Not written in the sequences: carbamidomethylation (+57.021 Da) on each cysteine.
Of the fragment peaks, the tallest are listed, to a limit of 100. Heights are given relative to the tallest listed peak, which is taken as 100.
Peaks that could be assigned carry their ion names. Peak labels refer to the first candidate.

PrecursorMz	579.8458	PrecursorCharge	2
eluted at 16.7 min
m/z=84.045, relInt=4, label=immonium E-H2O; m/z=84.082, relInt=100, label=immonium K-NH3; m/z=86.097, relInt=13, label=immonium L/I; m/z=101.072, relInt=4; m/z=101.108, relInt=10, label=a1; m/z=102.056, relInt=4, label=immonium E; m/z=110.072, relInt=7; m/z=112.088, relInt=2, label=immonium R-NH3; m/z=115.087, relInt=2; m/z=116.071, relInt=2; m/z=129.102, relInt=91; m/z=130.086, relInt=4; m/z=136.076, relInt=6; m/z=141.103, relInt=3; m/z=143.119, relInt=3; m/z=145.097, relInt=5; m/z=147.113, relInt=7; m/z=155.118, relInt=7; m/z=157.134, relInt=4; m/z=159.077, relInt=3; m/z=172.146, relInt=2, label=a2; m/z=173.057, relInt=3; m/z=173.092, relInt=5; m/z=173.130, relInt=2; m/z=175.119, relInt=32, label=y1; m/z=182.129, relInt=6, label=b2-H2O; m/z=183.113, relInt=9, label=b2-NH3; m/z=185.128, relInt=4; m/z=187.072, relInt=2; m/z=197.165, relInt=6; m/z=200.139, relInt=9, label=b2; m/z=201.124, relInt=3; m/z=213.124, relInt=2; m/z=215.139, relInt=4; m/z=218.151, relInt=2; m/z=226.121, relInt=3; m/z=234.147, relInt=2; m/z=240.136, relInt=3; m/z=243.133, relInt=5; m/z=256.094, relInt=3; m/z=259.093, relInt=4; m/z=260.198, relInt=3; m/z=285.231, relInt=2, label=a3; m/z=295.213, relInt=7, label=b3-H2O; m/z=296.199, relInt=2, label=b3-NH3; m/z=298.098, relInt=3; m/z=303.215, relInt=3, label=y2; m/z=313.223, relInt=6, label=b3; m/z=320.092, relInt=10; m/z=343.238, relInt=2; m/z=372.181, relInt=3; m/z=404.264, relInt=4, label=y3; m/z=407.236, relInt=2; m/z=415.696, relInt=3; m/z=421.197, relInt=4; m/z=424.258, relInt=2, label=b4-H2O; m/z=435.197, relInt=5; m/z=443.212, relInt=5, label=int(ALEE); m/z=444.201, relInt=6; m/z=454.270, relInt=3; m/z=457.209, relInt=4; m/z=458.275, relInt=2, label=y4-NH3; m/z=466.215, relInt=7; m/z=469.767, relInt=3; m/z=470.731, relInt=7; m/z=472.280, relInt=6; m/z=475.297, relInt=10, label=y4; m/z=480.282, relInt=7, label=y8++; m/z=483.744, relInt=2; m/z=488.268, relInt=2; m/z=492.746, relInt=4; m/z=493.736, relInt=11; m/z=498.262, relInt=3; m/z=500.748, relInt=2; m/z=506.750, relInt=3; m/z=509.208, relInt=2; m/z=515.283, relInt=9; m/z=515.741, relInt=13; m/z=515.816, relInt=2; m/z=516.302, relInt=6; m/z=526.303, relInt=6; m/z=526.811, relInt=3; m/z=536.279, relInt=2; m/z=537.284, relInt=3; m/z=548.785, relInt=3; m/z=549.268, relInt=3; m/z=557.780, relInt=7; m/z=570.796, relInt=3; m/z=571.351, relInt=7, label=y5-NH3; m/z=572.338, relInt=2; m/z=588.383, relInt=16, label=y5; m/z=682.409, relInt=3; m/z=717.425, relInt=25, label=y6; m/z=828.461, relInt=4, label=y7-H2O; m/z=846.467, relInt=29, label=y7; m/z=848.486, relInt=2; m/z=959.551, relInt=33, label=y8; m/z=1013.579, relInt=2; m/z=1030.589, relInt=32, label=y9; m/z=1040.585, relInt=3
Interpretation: KALEELATKR (prob. 99%)
Modified residues: none | Elemental formula: C50H91N15O16 | Bonds covered: 9 of 9 | Protein: Tubulin polymerization-promoting protein family member 3 (TPPP3, Q9BW30) | Position in protein: 77-86 | Taxon: Homo sapiens | Measured neutral mass: 1157.677 Da | Residues the ladder does not order: none

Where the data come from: This sample is of Homo sapiens origin. Conditions of this sample: material: lung tissue; clinical group: lung squamous cell carcinoma tumor; method: label-free LC-MS/MS, Q Exactive, basic reversed-phase fractionation; fraction: bRPLC fraction 08. The proteins underwent trypsin digestion. The spectra were recorded with HCD fragmentation.